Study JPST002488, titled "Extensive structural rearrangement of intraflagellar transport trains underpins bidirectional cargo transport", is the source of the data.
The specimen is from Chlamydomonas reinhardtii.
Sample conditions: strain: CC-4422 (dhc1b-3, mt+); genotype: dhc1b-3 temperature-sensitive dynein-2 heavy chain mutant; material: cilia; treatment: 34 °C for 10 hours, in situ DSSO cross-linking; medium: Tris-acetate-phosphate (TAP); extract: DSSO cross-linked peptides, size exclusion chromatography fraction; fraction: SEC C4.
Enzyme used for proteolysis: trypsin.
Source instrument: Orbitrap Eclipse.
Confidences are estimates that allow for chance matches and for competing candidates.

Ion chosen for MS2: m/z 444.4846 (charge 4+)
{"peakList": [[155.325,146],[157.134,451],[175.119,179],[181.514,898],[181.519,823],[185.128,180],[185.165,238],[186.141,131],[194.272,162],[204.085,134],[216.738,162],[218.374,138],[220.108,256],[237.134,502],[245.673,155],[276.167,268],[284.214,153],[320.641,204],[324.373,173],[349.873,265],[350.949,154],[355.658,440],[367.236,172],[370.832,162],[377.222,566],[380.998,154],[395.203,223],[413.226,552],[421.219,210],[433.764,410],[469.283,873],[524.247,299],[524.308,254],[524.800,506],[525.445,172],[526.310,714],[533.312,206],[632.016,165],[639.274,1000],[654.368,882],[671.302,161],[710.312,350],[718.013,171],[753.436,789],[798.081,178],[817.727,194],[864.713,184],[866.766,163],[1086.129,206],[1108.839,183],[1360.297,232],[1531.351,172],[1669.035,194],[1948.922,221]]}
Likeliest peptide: VHGTEDAQALVQLHTR 0.99
Molecular formula: C75H123N25O25 | Mass error: -1.6 ppm | Intensity explained: 56% | Protein match: Cleavage/polyadenylation specificity factor A subunit N-terminal domain-containing protein (CHLRE_14g623150v5, A0A2K3CY40) | Position in protein: 1122-1137 | Precursor neutral mass: 1773.909 Da
What each peak is: 157.13 [internal AL-CO], 175.12 [y1], 185.13 [internal AL], 237.13 [b2], 276.17 [y2], 355.66 [b7++], 377.22 [y6++], 395.20 [b4], 413.23 [y3], 433.76 [y7++], 469.28 [y8++], 524.25 [b5], 524.31 [y9-H2O++], 524.80 [y9-NH3++], 526.31 [y4], 533.31 [y9++], 639.27 [b6], 654.37 [y5], 710.31 [b7], 753.44 [y6]